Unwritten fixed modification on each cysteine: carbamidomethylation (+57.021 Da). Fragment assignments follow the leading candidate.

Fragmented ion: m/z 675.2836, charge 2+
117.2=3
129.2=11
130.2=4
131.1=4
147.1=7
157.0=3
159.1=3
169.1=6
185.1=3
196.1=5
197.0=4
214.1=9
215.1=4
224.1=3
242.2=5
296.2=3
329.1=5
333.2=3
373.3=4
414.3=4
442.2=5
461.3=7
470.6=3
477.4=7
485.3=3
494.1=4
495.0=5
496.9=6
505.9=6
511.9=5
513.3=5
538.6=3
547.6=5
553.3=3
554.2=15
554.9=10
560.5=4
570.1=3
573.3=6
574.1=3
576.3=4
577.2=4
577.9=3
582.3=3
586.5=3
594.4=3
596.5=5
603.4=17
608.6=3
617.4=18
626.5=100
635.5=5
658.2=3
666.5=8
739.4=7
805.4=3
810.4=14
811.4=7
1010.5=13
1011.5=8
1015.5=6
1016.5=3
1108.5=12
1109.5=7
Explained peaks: 147.1 = y1, 333.2 = y3, 461.3 = y4, 576.3 = y5, 739.4 = y6, 810.4 = y7, 1010.5 = y9, 505.9 = y9^2, 129.2 = y1-H2O, 1108.5 = y10-NH3, 554.2 = y10-H2O^2, 242.2 = b3-H3PO4, 329.1 = b4-H3PO4, 442.2 = b5-H3PO4, 513.3 = b6-H3PO4, 553.3 = b11-H3PO4^2, 626.5 = precursor-H3PO4^2, 666.5 = precursor-H2O^2, 811.4 = y7 M+1, 1011.5 = y9 M+1, 1109.5 = y10-NH3 M+1
ID: GS(+79.97)DSIAYDKGEK
Chance of being right: 50%
Not ruled out: GSDS(+79.97)IAYDKGEK, 45%
Localization is not certain.
Protein: Alpha-adducin (ADD1, P35611)
Neutral mass: 1348.553 Da

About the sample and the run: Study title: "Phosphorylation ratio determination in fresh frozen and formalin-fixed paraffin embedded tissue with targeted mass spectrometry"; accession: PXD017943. The sample was taken from Homo sapiens. Sample details: material: fresh frozen brain tissue; clinical group: normal brain. MS used: Orbitrap Fusion Lumos. Expect fragment mass errors of up to 0.5 m/z.